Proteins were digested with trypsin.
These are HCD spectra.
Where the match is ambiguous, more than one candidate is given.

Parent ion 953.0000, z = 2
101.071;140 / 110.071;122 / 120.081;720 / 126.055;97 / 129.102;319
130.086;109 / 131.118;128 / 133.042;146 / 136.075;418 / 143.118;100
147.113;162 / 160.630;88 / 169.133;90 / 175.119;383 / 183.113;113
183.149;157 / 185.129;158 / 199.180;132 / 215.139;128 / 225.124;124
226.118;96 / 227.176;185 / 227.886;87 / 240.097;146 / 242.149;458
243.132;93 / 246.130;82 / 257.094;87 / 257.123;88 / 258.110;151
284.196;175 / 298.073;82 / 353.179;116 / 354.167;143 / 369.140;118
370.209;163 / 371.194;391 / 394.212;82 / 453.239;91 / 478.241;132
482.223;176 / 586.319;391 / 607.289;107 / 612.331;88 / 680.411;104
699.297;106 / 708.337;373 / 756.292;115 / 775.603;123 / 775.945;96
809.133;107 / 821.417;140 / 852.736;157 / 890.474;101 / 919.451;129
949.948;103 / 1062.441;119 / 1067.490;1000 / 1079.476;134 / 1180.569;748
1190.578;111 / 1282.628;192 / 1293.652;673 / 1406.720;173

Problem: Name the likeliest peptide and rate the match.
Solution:
  LQQELLIDMLTETMAR (confidence 90%)

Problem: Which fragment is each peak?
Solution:
  101.07 imm(Q)
  175.12 y(1)
  225.12 b(2)-NH3
  242.15 b(2)
  353.18 b(3)-NH3
  370.21 b(3)
  371.19 int QEL
  478.24 y(4)
  482.22 b(4)-NH3
  607.29 y(5)
  612.33 b(5)
  708.34 y(6)
  821.42 y(7)
  1067.49 y(9)
  1180.57 y(10)
  1293.65 y(11)
  1406.72 y(12)

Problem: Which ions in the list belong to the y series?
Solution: y1, y4, y5, y6, y7, y9, y10, y11 and y12.